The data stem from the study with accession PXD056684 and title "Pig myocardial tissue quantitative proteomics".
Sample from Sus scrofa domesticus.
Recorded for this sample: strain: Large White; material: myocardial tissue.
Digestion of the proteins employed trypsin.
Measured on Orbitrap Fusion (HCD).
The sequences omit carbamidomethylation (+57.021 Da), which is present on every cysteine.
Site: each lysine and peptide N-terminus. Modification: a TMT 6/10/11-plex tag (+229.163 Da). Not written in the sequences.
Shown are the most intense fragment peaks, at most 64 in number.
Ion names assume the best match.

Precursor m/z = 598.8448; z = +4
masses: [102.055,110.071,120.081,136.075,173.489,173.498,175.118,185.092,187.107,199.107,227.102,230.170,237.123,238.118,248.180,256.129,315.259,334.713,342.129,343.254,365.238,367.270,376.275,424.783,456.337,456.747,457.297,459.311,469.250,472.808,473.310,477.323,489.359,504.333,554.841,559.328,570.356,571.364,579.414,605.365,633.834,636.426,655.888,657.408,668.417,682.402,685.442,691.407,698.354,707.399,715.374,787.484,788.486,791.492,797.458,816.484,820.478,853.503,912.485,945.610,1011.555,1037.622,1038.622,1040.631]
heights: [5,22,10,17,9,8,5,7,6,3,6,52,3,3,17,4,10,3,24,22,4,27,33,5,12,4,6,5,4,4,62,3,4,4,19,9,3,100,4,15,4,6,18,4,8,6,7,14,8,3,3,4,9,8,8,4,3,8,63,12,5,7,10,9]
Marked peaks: {"102.055": "Imm-E", "136.075": "Imm-Y", "199.107": "int PE-CO", "227.102": "int PE", "230.170": "whole tag", "315.259": "a1", "342.129": "int DPE", "343.254": "b1", "367.270": "y2++", "376.275": "y1", "424.783": "y3++", "456.337": "b2", "473.310": "y4++", "554.841": "y5++", "571.364": "b3", "605.365": "y6++", "655.888": "y7++", "668.417": "b4", "682.402": "y8-H2O++", "691.407": "y8++", "797.458": "b5", "912.485": "b6", "945.610": "y4", "1011.555": "b7"}
Proposed sequence: IIDPEDVATTYPDKK
Match confidence: tentative, 50%
Close rivals: LLDPEDVATTYPDKK - tentative, 50%
Precursor neutral mass: 2391.350 Da